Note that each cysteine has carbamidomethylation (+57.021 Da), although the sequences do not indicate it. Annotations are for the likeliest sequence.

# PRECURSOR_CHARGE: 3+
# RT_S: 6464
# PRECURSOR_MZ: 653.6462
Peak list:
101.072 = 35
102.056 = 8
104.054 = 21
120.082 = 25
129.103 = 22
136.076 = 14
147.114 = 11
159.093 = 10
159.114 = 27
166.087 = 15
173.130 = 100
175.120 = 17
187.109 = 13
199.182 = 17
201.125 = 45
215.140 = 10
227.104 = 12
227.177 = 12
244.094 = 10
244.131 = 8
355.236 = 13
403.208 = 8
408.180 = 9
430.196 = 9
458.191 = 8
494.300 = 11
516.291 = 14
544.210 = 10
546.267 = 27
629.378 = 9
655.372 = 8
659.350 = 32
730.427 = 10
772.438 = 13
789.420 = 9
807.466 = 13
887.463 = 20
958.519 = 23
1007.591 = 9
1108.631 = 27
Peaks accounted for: 101.072 is immonium Q, 659.350 is y5+, 546.267 is y4+, 159.114 is a2+, 104.054 is immonium M, 887.463 is y7+, 175.120 is y1+, 772.438 is y6+, 187.109 is b2+, 544.210 is int PEMAD, 430.196 is b4+, 458.191 is int QDVD, 102.056 is immonium E
Leading candidate: SVQDVDPEMADILNQER (confidence 0.90)
Formula: C80H131N23O32S
Precursor mass error: +5.9 ppm
Explained intensity: 34%
Observed mass: 1957.917 Da

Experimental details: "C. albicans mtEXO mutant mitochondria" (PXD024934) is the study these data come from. Derived from Candida albicans. Sample details: material: isolated mitochondria; extract: FASP trypsin digest. The digestion used trypsin. The mass spectrometer used was LTQ Orbitrap Elite, with HCD as the fragmentation method.